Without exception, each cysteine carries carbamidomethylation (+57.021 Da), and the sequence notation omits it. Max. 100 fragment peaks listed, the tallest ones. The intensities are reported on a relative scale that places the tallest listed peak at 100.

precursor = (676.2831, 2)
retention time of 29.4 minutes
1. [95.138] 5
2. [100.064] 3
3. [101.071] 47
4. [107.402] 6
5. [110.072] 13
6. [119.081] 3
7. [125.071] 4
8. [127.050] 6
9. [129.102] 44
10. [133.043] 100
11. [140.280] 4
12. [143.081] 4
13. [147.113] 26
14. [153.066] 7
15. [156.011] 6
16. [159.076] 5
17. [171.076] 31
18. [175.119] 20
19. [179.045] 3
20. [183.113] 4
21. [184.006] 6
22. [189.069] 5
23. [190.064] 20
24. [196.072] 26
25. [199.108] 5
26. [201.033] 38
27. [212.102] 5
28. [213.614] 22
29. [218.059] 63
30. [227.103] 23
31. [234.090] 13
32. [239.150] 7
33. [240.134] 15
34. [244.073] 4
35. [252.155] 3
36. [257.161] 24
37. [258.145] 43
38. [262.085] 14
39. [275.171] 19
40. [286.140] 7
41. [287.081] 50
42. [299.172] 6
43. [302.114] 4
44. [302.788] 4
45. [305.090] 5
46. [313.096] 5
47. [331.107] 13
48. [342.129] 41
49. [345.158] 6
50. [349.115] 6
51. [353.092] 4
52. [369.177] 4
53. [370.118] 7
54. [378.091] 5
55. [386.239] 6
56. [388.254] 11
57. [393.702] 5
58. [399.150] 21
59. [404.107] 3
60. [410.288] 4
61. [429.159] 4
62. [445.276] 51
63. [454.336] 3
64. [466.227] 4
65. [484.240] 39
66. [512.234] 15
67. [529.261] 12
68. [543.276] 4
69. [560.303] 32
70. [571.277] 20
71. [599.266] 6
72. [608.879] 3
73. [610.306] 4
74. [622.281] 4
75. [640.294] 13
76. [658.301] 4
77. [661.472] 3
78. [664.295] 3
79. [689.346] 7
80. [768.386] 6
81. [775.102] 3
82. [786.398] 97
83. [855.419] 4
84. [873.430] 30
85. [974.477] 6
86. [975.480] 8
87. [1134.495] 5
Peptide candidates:
1. GCCTSPEDGLQK	0.99
PTMs: only the fixed ones
Molecular formula: C52H86N16O22S2
Bond coverage: 10 of 11
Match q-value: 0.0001
Protein match: Acetyl-CoA carboxylase (ACC1, Q00955)
Position in protein: 230-241
Organism: Saccharomyces cerevisiae
Precursor neutral mass: 1350.552 Da
Stretches of unproven order: G1-C2
Fragment matches:
101.071 immonium Q
129.102 y1-H2O
133.043 immonium C(cam)
147.113 y1
190.064 a2
218.059 b2
257.161 y2-H2O
258.145 y2-NH3
275.171 y2
286.140 internal TSP
299.172 internal GLQ
331.107 internal CTS-H2O
342.129 internal PED
349.115 internal CTS
378.091 b3
388.254 y3
393.702 y7 2+
399.150 internal PEDG
429.159 internal SPED
445.276 y4
512.234 internal PEDGL
543.276 y5-NH3
560.303 y5
640.294 internal PEDGLQ
689.346 y6
768.386 y7-H2O
786.398 y7
855.419 y8-H2O
873.430 y8
974.477 y9

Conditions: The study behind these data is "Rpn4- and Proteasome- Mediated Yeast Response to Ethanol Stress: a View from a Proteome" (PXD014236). Sample origin: Saccharomyces cerevisiae. Sample details: medium: YPD. Digest: trypsin. Recorded on Q Exactive HF.